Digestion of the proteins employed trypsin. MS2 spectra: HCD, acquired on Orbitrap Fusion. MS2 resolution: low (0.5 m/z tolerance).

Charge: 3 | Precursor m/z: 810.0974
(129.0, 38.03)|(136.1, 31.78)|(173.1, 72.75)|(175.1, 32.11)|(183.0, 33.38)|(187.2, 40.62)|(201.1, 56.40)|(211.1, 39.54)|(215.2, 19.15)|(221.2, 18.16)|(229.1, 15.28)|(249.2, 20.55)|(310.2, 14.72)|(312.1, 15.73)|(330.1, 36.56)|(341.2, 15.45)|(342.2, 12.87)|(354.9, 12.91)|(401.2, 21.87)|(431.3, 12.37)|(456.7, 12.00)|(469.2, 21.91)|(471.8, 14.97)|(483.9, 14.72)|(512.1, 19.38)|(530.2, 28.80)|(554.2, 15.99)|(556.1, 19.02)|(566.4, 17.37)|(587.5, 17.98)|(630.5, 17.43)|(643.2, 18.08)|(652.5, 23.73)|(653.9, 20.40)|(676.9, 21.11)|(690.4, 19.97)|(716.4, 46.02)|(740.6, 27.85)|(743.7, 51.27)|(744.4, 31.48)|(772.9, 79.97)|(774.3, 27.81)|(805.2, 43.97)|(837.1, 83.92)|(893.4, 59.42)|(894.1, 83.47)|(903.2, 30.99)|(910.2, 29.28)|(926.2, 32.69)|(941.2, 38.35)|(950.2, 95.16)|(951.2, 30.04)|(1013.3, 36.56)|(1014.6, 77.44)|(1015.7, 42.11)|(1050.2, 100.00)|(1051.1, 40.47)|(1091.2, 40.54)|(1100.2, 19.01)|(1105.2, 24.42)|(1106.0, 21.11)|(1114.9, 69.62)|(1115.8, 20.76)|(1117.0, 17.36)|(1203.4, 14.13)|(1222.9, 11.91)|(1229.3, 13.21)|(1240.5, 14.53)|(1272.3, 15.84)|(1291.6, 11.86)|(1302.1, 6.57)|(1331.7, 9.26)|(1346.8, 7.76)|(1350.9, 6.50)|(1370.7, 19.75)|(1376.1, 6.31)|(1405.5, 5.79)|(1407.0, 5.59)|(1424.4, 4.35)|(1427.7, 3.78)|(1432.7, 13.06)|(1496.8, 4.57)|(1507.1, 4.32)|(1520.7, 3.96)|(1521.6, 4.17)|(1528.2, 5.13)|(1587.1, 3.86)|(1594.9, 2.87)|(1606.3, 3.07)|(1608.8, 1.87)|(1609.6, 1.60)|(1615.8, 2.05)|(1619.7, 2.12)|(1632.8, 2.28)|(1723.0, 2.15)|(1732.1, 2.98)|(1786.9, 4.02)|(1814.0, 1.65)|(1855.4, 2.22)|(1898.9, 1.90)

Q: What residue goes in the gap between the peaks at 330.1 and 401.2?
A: The step is 71.1; alanine (A) has residue mass 71.0 and matches it.

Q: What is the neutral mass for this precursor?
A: 2427.270 Da, obtained as 3 × (m/z − 1.00728).

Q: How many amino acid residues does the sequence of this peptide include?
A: Residues: 21.

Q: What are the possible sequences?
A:
* SLEAEILQLQEELASSERARR (confidence 99%)

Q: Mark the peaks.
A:
  175.1 y1
  774.3 y6
  431.3 y7^2
  652.5 y11^2
  716.4 y12^2
  772.9 y13^2
  837.1 y14^2
  893.4 y15^2
  1898.9 y16
  950.2 y16^2
  676.9 y17^3
  1050.2 y18^2
  1114.9 y19^2
  743.7 y19^3
  201.1 b2
  330.1 b3
  401.2 b4
  530.2 b5
  1496.8 b13
  183.0 b2-H2O
  312.1 b3-H2O
  512.1 b5-H2O
  554.2 b10-H2O^2
  173.1 a2